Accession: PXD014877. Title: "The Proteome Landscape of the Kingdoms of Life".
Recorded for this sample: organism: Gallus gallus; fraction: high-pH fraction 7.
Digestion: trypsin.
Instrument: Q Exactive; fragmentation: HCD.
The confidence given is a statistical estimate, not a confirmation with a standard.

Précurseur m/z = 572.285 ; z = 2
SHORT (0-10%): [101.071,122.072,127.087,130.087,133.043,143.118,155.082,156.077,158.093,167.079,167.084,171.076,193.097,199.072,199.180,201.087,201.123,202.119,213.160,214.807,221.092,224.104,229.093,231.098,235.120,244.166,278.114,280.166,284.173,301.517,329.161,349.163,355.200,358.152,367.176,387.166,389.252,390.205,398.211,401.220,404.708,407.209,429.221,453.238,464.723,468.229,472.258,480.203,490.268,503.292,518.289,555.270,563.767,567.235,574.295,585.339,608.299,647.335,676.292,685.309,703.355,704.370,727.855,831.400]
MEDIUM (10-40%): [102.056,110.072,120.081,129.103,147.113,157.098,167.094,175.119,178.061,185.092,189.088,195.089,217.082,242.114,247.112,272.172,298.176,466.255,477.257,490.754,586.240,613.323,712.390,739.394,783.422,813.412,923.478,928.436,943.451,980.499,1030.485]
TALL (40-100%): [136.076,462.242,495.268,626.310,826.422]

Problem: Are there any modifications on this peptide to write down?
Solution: The answer is no.

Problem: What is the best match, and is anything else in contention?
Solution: YGPSLMPGGHK (99%)

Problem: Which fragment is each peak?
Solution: 147.113 -> y1; 284.173 -> y2; 398.211 -> y4; 495.268 -> y5; 626.310 -> y6; 739.394 -> y7; 826.422 -> y8; 923.478 -> y9; 462.242 -> y9^2+; 980.499 -> y10; 490.754 -> y10^2+; 221.092 -> b2; 129.103 -> y1-18; 130.087 -> y1-17; 404.708 -> y8-18^2+; 453.238 -> y9-18^2+; 387.166 -> b4-18; 193.097 -> a2; 563.767 -> p-17^2+; 224.104 -> int GPS-18; 242.114 -> int GPS; 280.166 -> int PSL-18; 298.176 -> int PSL; 349.163 -> int PGGH; 355.200 -> int GPSL; 110.072 -> imm(H); 136.076 -> imm(Y)

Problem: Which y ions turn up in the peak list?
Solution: y1, y2, y4, y5, y6, y7, y8, y9 and y10.

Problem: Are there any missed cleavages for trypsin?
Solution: There are none.